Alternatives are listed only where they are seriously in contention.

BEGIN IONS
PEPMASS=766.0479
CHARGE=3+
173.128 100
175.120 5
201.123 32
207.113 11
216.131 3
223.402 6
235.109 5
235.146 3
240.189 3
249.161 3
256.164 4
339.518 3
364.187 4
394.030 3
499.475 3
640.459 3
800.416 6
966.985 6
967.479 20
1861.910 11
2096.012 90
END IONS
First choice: TVYAFDYIEDYDRLILMR (good)
Mods: none | Chemical formula: C106H158N24O31S | Mass error: -1.2 ppm | Explained intensity: 84% | Cleavages seen: 5 of 17 | Protein: Probable tRNA pseudouridine synthase B (truB, A0A060HG65) | Organism: Nitrososphaera viennensis | Neutral mass: 2295.122 Da
Assignments: y1 at 175.120; y12++ at 800.416; y14 at 1861.910; y15++ at 966.985; y16 at 2096.012; b2 at 201.123; b3 at 364.187; a2 at 173.128; internal YA-CO at 207.113; internal YA at 235.109

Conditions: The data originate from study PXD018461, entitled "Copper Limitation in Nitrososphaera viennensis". Sample origin: Nitrososphaera viennensis EN76. Experimental condition: strain: EN76; material: cells; treatment: copper limitation (TETA chelator); time: 13 days; extract: TRIzol protein extract. The enzyme used for digestion was trypsin. MS used: Q Exactive Plus. Fragment m/z values are singly charged equivalents where a charge could be assigned, and as recorded otherwise.